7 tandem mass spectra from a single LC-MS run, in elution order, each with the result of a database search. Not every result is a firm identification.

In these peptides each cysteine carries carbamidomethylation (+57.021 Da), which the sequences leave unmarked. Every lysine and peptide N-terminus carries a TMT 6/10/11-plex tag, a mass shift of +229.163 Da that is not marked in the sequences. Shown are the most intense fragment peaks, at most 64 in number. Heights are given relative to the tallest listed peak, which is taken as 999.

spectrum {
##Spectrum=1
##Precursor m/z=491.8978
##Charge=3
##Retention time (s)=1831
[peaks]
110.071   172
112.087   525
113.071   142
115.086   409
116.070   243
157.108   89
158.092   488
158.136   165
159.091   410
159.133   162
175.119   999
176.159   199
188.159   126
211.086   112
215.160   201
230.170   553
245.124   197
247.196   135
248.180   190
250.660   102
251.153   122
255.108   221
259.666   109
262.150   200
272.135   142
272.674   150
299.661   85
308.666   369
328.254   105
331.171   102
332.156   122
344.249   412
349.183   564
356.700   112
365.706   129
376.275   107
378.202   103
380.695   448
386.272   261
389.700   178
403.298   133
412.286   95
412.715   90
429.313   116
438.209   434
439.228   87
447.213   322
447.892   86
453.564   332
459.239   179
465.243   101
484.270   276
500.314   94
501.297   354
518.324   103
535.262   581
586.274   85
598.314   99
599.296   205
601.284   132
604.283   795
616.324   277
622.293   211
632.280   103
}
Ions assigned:
y1 +R 175.12
y2 +S 262.15
y3 +S 349.18
y4 +W 535.26
b1 +R 386.27
b2 +D 501.30
b2^2 251.15
b3 +D 616.32
b3^2 308.67
y1-H2O 157.11
y1-NH3 158.09
y2-NH3 245.12
y3-H2O 331.17
y3-NH3 332.16
y5-H3PO4 604.28
y6-H3PO4^2 380.70
y7-H3PO4^2 438.21
b2-NH3 484.27
b3-H2O 598.31
b3-NH3 599.30
b3-H2O^2 299.66
b4-NH3^2 378.20
prec-H3PO4^3 459.24
DR internal 272.14
imm. R-NH3 112.09
imm. W 159.09
tag ion 230.17
Likeliest peptide: RDDRS(+79.97)WSSR 0.95
Precursor error: -0.6 ppm | Bond coverage: 7 of 8 | Organism: Homo sapiens

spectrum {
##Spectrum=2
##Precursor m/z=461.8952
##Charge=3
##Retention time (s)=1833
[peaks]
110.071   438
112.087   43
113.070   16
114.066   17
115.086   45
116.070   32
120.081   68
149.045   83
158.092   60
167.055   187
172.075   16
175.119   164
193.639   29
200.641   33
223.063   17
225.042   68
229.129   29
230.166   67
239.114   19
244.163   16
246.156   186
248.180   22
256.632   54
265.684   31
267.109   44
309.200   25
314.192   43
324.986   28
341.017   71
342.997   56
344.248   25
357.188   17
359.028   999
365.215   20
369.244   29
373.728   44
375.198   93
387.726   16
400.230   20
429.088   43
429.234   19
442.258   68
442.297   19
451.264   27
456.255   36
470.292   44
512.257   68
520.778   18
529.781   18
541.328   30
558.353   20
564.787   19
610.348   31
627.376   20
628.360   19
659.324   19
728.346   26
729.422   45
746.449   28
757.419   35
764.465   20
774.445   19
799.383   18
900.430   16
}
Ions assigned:
y1 +R 175.12
y2 +A 246.16
y3 +E 375.20
y4 +H 512.26
y4^2 256.63
y5 +F 659.32
b1^2 +R 193.64
b2^2 +T 244.16
b3 +A 558.35
y1-NH3 158.09
y2-NH3 229.13
y3-H2O 357.19
y6-H3PO4 728.35
y7-H3PO4 799.38
y8-H3PO4 900.43
b2-NH3 470.29
b3-NH3 541.33
b4-H3PO4 627.38
b4-H3PO4^2 314.19
b5-H3PO4 774.45
b5-H3PO4^2 387.73
b6-H3PO4^2 456.26
b7-H3PO4^2 520.78
prec-H3PO4^3 429.23
imm. H 110.07
imm. R-NH3 112.09
imm. F 120.08
Likeliest peptide: RTAS(+79.97)FHEAR 0.99
Precursor error: -1.5 ppm | Bond coverage: 8 of 8 | Organism: Homo sapiens

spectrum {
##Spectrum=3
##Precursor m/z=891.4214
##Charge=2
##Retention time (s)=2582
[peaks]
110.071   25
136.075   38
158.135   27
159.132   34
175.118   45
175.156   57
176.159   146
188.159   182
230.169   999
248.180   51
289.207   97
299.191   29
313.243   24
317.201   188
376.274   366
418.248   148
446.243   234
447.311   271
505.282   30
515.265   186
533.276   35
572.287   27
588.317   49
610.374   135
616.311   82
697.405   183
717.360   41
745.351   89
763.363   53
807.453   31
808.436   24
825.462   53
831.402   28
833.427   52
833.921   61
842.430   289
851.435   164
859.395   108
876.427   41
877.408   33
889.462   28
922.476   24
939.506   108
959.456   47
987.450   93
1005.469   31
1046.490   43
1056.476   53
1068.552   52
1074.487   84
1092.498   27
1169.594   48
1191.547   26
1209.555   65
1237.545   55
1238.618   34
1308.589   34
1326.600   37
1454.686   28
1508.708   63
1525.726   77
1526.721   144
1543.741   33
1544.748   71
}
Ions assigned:
y1 +K 376.27
y2 +A 447.31
y3 +Y 610.37
y4 +S 697.41
y5 +Q 825.46
y6 +N 939.51
y7 +E 1068.55
y8 +T 1169.59
b1 +S 317.20
b2 +E 446.24
y5-H2O 807.45
y5-NH3 808.44
y6-NH3 922.48
y9-H3PO4 1238.62
b3-H3PO4 515.27
b4-H3PO4 616.31
b5-H3PO4 745.35
b6-H3PO4 859.40
b7-H3PO4 987.45
b8-H3PO4 1074.49
b9-H3PO4 1237.55
b10-H3PO4 1308.59
a1 289.21
a2 418.25
prec-H3PO4^2 842.43
imm. Y 136.08
tag ion 230.17
Likeliest peptide: SES(+79.97)TENQSYAK 0.85 / SEST(+79.97)ENQSYAK 0.15
Positional isomers that this scan does not fully resolve.
Precursor error: -0.2 ppm | Bond coverage: 10 of 10 | Organism: Homo sapiens

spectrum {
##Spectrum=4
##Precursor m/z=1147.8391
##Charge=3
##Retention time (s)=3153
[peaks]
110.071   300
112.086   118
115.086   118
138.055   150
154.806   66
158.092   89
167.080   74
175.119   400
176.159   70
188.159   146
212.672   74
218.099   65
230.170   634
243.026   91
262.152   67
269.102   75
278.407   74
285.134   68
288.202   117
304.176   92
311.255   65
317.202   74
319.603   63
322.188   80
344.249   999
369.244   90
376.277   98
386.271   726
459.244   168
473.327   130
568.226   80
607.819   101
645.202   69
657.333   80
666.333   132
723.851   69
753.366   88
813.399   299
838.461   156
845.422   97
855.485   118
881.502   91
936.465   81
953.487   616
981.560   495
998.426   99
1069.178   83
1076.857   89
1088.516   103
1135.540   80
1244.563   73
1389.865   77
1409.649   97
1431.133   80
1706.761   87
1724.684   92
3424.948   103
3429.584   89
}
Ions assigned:
y1 +R 175.12
y2 +F 322.19
y3 +H 459.24
y6 +PQE 813.40
b1 +R 386.27
b5 838.46
b6 +D 953.49
y1-NH3 158.09
y2-H2O 304.18
y10-H3PO4^2 657.33
b6-NH3 936.47
PPEED internal 568.23
imm. H 110.07
imm. R-NH3 112.09
tag ion 230.17
Likeliest peptide: RPPEEDFRHS(+79.97)PEEDFRQS(+79.97)PQEHFR 0.90
Precursor error: +0.8 ppm | Bond coverage: 7 of 23 | Organism: Homo sapiens

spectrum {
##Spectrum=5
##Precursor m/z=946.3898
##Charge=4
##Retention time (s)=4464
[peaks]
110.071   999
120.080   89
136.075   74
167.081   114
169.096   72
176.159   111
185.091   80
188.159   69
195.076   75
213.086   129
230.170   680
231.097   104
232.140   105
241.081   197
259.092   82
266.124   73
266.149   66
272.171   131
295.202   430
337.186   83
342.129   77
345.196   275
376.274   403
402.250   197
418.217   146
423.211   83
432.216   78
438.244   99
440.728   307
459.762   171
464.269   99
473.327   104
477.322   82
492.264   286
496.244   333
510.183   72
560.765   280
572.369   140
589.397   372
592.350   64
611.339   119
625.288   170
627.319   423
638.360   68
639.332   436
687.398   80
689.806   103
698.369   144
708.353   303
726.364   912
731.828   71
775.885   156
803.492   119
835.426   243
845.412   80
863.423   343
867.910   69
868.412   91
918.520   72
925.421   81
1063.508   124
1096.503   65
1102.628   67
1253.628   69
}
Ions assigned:
y1 +K 376.27
y3 +GR 589.40
y3^2 295.20
y5 +VD 803.49
y5^2 402.25
y6 +D 918.52
y6^2 459.76
y9 +YGD 1253.63
y9^2 627.32
b1 +D 345.20
b2 +F 492.26
b3 +F 639.33
b4 +S 726.36
b5 +H 863.42
b5^2 432.22
b6^2 +Q 496.24
b7^2 +E 560.77
b8^2 +E 625.29
b9^2 +E 689.81
y3-NH3 572.37
y4-NH3 687.40
y12-H3PO4^2 775.89
b4-H2O 708.35
b5-H2O 845.41
b5-H2O^2 423.21
a2 464.27
a3 611.34
a4 698.37
a5 835.43
ET-H2O internal 213.09
ET internal 231.10
EE-H2O internal 241.08
EE internal 259.09
HQ internal 266.12
imm. H 110.07
imm. F 120.08
imm. Y 136.08
tag ion 230.17
Likeliest peptide: DFFSHQEEETEEDS(+79.97)DLS(+79.97)DYGDDVDGRK 0.50 / DFFSHQEEET(+79.97)EEDSDLS(+79.97)DYGDDVDGRK 0.40 / DFFSHQEEET(+79.97)EEDS(+79.97)DLSDYGDDVDGRK 0.05
Positional isomers that this scan does not fully resolve.
Organism: Homo sapiens

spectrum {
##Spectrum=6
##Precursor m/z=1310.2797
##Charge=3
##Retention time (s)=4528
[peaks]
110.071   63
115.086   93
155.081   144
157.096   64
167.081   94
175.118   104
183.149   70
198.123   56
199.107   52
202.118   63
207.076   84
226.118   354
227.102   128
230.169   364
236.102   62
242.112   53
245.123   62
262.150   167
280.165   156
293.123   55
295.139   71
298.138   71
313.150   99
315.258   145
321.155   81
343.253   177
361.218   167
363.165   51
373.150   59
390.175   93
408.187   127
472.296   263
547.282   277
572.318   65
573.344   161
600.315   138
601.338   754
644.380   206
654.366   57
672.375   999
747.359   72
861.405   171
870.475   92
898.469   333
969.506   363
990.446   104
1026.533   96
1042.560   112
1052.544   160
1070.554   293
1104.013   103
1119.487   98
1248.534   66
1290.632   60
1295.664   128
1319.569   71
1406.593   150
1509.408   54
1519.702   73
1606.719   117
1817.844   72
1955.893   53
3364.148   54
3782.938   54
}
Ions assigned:
y1 +R 175.12
y2 +S 262.15
y3 +V 361.22
y5 +GE 547.28
y7 +AE 747.36
y8 +N 861.41
y9 +E 990.45
y10 +E 1119.49
y11 +E 1248.53
y12 +A 1319.57
y13 +S 1406.59
y15 +SL 1606.72
b1 +I 343.25
b2 +E 472.30
b3 +E 601.34
b4 +A 672.38
b6 +PE 898.47
b7 +A 969.51
b8 +T 1070.55
b10 +PQ 1295.66
y2-NH3 245.12
b4-H2O 654.37
b8-H2O 1052.54
a1 315.26
a3 573.34
a4 644.38
a6 870.48
a8 1042.56
PG internal 155.08
PQ-CO internal 198.12
TP internal 199.11
PQ internal 226.12
PE internal 227.10
GPS internal 242.11
QPS-H2O internal 295.14
EAP internal 298.14
QPS internal 313.15
tag ion 230.17
Likeliest peptide: IEEAPEATPQPSQPGPSS(+79.97)PISLSAEEENAEGEVSR 0.55 / IEEAPEATPQPS(+79.97)QPGPSSPISLSAEEENAEGEVSR 0.20 / IEEAPEATPQPSQPGPS(+79.97)SPISLSAEEENAEGEVSR 0.20
Positional isomers that this scan does not fully resolve.
Organism: Homo sapiens

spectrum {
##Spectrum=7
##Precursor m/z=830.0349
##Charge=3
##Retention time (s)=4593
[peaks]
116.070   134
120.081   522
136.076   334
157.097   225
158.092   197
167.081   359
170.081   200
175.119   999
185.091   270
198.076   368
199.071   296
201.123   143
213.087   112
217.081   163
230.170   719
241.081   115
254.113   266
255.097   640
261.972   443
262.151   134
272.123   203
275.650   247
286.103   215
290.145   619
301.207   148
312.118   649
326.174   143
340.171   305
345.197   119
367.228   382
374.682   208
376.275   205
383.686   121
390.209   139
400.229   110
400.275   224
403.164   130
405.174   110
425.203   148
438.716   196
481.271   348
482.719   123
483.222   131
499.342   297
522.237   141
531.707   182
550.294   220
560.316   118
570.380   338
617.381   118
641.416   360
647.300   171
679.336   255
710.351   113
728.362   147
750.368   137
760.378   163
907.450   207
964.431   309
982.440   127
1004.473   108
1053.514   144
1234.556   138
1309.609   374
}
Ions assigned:
y1 +R 175.12
y2 +D 290.15
y3 +D 405.17
y5 +LE 647.30
y6 +I 760.38
y7 +F 907.45
y11 1309.61
b1 +H 367.23
b2 +N 481.27
y1-NH3 158.09
b3-H3PO4 550.29
b3-H3PO4^2 275.65
b4-H3PO4 679.34
b4-H3PO4^2 340.17
b5-H3PO4^2 383.69
b7-H3PO4 982.44
b7-H2O^2 531.71
PSS-H2O internal 254.11
PSS internal 272.12
PSSM internal 403.16
imm. F 120.08
tag ion 230.17
Likeliest peptide: HNS(+79.97)ESESVPSSMFILEDDR 0.98
Precursor error: +0.0 ppm | Bond coverage: 9 of 18 | Organism: Homo sapiens

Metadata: This sample is of Homo sapiens origin. Sample conditions: strain: KKU-100; material: biliary tract cancer cells; extract: IMAC phosphopeptide enrichment. The digesting enzyme was trypsin. Measurements were performed with Q Exactive as the instrument.